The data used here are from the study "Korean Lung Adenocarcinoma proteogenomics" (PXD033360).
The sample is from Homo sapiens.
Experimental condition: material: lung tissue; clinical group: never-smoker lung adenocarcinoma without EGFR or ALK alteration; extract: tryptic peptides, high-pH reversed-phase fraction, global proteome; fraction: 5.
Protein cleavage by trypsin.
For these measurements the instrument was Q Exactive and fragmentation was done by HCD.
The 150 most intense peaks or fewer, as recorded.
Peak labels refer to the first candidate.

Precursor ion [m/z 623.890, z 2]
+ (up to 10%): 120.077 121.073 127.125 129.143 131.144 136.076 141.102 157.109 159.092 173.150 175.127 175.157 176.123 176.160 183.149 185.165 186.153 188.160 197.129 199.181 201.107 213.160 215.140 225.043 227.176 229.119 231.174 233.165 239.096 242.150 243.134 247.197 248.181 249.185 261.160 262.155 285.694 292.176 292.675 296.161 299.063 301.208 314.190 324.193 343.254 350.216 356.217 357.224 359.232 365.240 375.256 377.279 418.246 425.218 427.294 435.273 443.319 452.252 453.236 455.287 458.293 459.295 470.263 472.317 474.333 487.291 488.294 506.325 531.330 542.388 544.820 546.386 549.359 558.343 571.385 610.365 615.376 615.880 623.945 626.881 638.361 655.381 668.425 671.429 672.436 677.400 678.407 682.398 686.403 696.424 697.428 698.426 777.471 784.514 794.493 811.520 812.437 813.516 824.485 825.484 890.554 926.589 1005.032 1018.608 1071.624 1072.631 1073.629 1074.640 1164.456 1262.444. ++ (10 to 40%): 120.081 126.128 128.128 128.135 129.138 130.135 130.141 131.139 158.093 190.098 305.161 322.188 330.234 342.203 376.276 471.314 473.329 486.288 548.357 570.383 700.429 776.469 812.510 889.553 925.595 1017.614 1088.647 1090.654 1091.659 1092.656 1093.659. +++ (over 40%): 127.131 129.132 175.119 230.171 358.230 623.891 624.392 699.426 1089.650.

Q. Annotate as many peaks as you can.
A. 175.12 (y1+), 322.19 (y2+), 435.27 (y3+), 548.36 (y4+), 677.40 (y5+), 776.47 (y6+), 889.55 (y7+), 358.23 (b1+), 471.31 (b2+), 570.38 (b3+), 699.43 (b4+), 812.51 (b5+), 925.60 (b6+), 157.11 (y1-H2O+), 158.09 (y1-NH3+), 305.16 (y2-NH3+), 418.25 (y3-NH3+), 531.33 (y4-NH3+), 682.40 (b4-NH3+), 794.49 (b5-H2O+), 330.23 (a1+), 443.32 (a2+), 542.39 (a3+), 671.43 (a4+), 784.51 (a5+), 615.38 (precursor-NH3++), 623.89 (precursor++), 185.17 (internal-LV-CO), 199.18 (internal-IL-CO), 213.16 (internal-LV), 215.14 (internal-EI-CO), 227.18 (internal-IL), 229.12 (internal-VE), 233.17 (internal-LF-CO), 243.13 (internal-EI), 261.16 (internal-LF), 324.19 (internal-LVE-H2O), 342.20 (internal-LVE), 356.22 (internal-EIL), 455.29 (internal-LVEI), 120.08 (imm. F), 230.17 (tag ion), 126.13 (tag reporter), 127.13 (tag reporter), 127.13 (tag reporter), 128.13 (tag reporter), 128.14 (tag reporter), 129.13 (tag reporter), 129.14 (tag reporter), 129.14 (tag reporter), 130.14 (tag reporter), 130.14 (tag reporter), 131.14 (tag reporter), 131.14 (tag reporter), 176.12 (y1+ 13C), 231.17 (tag ion 13C), 359.23 (b1+ 13C), 472.32 (b2+ 13C), 549.36 (y4+ 13C), 571.39 (b3+ 13C), 615.88 (precursor-NH3++ 13C), 624.39 (precursor++ 13C), 672.44 (a4+ 13C), 678.41 (y5+ 13C), 700.43 (b4+ 13C), 777.47 (y6+ 13C), 813.52 (b5+ 13C), 890.55 (y7+ 13C)

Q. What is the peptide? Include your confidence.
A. {"[TMT6plex]-QLVEILFR": "near certain"}